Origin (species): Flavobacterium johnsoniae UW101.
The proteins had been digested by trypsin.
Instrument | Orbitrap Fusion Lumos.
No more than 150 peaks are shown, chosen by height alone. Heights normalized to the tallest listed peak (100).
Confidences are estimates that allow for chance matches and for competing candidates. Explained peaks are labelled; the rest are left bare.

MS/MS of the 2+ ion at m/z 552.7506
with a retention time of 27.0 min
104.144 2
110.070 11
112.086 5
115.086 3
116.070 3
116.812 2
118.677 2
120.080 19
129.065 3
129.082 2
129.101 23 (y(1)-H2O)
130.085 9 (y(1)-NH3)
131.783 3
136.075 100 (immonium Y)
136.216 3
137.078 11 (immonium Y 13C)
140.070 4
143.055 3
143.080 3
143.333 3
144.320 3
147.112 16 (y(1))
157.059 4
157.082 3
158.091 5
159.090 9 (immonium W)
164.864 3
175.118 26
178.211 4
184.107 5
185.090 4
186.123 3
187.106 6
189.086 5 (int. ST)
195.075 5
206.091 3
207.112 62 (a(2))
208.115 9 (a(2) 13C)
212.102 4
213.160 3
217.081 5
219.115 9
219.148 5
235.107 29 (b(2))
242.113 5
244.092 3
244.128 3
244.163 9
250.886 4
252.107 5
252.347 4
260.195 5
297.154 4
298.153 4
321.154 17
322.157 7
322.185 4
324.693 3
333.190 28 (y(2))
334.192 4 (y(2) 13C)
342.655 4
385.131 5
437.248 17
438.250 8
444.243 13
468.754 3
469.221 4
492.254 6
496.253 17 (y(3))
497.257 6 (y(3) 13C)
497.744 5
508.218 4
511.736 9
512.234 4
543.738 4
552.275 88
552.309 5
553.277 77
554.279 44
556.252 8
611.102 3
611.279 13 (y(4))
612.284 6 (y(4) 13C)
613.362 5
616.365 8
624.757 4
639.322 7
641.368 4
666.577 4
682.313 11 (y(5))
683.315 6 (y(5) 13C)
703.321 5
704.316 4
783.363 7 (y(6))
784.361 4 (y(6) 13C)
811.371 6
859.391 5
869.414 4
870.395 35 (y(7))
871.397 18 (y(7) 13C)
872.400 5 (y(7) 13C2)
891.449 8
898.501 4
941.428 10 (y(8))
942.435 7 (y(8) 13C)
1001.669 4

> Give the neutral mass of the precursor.
1103.487 Da, calculated as (m/z − 1.00728) × 2.

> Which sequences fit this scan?
YASTAN[Deamidated]YWK
Conf.: very high, 99%

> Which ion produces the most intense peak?
The ion immonium Y accounts for m/z 136.075: the immonium ion of tyrosine.

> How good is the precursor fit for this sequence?
Theoretical m/z 552.7535; mass error -5.2 ppm.

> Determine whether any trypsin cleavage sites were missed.
It has none.

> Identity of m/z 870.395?
The ion y(7) accounts for m/z 870.395: the last 7 residues (STANYWK), charge 1+.